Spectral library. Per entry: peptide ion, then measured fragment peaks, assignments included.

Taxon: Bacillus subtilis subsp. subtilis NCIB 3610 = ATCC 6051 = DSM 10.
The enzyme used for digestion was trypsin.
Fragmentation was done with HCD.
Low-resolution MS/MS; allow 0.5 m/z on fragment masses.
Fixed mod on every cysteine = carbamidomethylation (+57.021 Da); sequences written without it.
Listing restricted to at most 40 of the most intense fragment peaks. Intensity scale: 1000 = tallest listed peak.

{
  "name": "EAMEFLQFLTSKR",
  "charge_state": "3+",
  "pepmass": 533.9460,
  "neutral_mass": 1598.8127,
  "productMz": [201.1, 233.2, 242.2, 249.1, 261.1, 277.1, 308.1, 314.1, 332.0, 357.3, 376.3, 389.1, 390.2, 408.1, 421.2, 431.6, 440.3, 443.1, 455.3, 461.6, 491.3, 492.3, 497.0, 504.2, 520.2, 562.0, 570.4, 604.3, 622.9, 625.9, 634.8, 635.4, 690.3, 700.6, 751.3, 752.4, 862.2, 879.4, 880.4, 992.6],
  "int": [196, 367, 167, 137, 525, 125, 105, 390, 107, 316, 179, 174, 225, 146, 164, 572, 225, 170, 109, 131, 411, 111, 579, 266, 175, 128, 1000, 416, 176, 571, 509, 221, 169, 376, 632, 223, 127, 359, 123, 106],
  "ann": ["b(2)", "", "", "", "", "", "", "b(3)-H2O", "b(3) or y(8)^3", "", "y(6)^2", "", "y(3)", "", "", "", "y(7)^2", "b(4)-H2O", "", "", "y(4)", "y(4) isotope", "y(8)^2", "", "", "", "y(9)^2", "y(5)", "", "", "y(10)^2", "", "", "y(11)^2", "y(6)", "y(6) isotope", "", "y(7)", "y(7) isotope", "y(8)"]
}
Assignment confidence: 0.99

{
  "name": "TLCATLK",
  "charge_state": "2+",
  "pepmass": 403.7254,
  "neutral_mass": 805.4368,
  "productMz": [204.1, 215.1, 230.1, 232.1, 234.1, 258.1, 260.2, 267.1, 289.1, 315.1, 316.1, 317.2, 318.3, 324.1, 331.2, 333.1, 346.2, 353.2, 361.2, 362.2, 363.1, 371.0, 384.8, 386.2, 418.2, 428.1, 432.2, 446.2, 453.2, 478.2, 491.2, 528.2, 529.3, 546.2, 574.1, 575.3, 577.3, 592.2, 593.1, 705.3],
  "int": [135, 196, 82, 164, 59, 65, 214, 76, 70, 251, 76, 71, 67, 61, 94, 327, 104, 62, 181, 60, 76, 100, 82, 88, 149, 127, 202, 61, 74, 139, 65, 64, 76, 64, 111, 67, 66, 1000, 245, 186],
  "ann": ["", "b(2)", "", "", "", "", "y(2)", "", "", "", "", "", "", "", "", "", "", "y(6)^2", "y(3)", "y(3) isotope", "", "", "", "", "", "b(4)-H2O", "y(4)", "b(4)", "", "", "", "", "b(5)-H2O", "", "", "", "", "y(5)", "y(5) isotope", "y(6)"]
}
Assignment confidence: 0.99